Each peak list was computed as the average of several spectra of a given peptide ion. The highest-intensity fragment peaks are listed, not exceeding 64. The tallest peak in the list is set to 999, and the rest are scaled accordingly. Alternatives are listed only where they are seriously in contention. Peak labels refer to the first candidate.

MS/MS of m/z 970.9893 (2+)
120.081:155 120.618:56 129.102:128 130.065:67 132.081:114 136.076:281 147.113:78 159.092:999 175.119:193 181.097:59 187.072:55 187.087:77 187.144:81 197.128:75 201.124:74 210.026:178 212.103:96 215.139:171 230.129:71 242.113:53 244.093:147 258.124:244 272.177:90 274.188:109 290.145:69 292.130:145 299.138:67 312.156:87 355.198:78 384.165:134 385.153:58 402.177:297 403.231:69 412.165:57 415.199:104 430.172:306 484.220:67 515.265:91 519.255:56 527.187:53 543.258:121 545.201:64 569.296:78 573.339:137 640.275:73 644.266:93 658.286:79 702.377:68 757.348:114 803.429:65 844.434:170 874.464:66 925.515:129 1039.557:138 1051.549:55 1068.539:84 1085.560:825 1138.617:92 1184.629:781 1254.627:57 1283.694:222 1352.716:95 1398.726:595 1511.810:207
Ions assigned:
- y1 +R, 175.119
- y2 +S(+27.99), 290.145
- y3 +I, 403.231
- y5 +AV, 573.339
- y6 +E, 702.377
- y7 +T, 803.429
- y8 +A, 874.464
- y10 +NP, 1085.560
- y11 +V, 1184.629
- y12 +V, 1283.694
- y13 +D, 1398.726
- y14 +I, 1511.810
- b3 +GDA, 244.093
- b4 +W, 430.172
- b5 +I, 543.258
- b6 +D, 658.286
- b7 +V, 757.348
- y10-NH3, 1068.539
- b4-H2O, 412.165
- b6-H2O, 640.275
- a4, 402.177
- a5, 515.265
- DA internal, 187.072
- NP internal, 212.103
- AW-CO internal, 230.129
- AW internal, 258.124
- WID internal, 415.199
- PATEAV internal, 569.296
- immonium W, 159.092
Peptide: GDAWIDVVNPATEAVIS(+27.99)R
ID confidence: very strong
Other possibilities: none close
Calculated monoisotopic mass: 1939.9640 Da | Cleavages seen: 13 of 17 | Protein: Lactaldehyde dehydrogenase (aldA, P25553) | Position in protein: 20-37 | Species: Escherichia coli | Stretches of unproven order: G1-A3, N9-P10, A14-V15

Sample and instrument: Sampled organism(s): Escherichia coli. The fragmentation method was HCD.